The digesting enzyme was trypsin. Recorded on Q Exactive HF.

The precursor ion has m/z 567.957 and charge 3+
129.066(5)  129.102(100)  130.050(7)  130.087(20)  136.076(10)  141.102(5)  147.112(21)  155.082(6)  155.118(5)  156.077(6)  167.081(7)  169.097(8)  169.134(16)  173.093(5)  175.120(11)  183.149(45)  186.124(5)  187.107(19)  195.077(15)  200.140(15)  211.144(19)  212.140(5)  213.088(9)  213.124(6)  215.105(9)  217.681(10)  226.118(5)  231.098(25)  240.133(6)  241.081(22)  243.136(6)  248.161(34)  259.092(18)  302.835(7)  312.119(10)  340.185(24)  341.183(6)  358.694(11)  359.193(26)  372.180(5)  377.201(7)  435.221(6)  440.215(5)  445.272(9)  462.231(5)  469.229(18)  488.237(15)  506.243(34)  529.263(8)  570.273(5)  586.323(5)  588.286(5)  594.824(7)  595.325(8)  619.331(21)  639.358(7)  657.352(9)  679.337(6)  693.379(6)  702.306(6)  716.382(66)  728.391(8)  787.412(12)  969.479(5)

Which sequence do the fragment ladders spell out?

The 3+ precursor at m/z 567.957 corresponds to a neutral mass of 1700.849 Da.

Start at 19.018 (water plus a proton) and follow the y series from the C-terminus:
y1 147.112: +128.094 = K
y2 248.161: +101.049 = T
y3 377.201: +129.040 = E
y4 506.243: +129.042 = E
y5 619.331: +113.088 = L/I
y6 716.382: +97.051 = P
y7 787.412: +71.030 = A
MH+ - last y ion: 914.44 = an unresolved gap

Here is the b series, read from the N-terminus and starting from a proton (1.007):
b2 259.092: +258.085 = possibly E + E
b 586.323: +327.231 = an unresolved gap

b 586.323 plus y 787.412 differs from the neutral mass plus two protons by 329.13 = an unresolved gap

These steps get as far as [258.085][327.231][329.13]APLEETK, leaving the gaps open. Each L may be isoleucine.

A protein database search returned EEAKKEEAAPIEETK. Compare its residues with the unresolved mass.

258.085 = EE (calculated 258.085)
327.231 = AKK (calculated 327.227)
329.13 = EEA (calculated 329.122)
Whole peptide: calculated 1700.847 Da, measured 1700.849.

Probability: 0.99
Peak labels: 129.102 y1-H2O | 130.087 y1-NH3 | 141.102 internal AP-CO | 147.112 y1 | 169.097 internal AP | 183.149 internal PI-CO | 200.140 internal AK | 211.144 internal PI | 231.098 a2 | 240.133 internal AAP | 241.081 b2-H2O | 248.161 y2 | 259.092 b2 | 312.119 b3-H2O | 340.185 internal PIE | 358.694 y6++ | 359.193 y3-H2O | 377.201 y3 | 440.215 b4-H2O | 469.229 internal PIEE | 488.237 y4-H2O | 506.243 y4 | 570.273 internal PIEET | 586.323 b5 | 619.331 y5 | 716.382 y6 | 787.412 y7 | 969.479 y9-H2O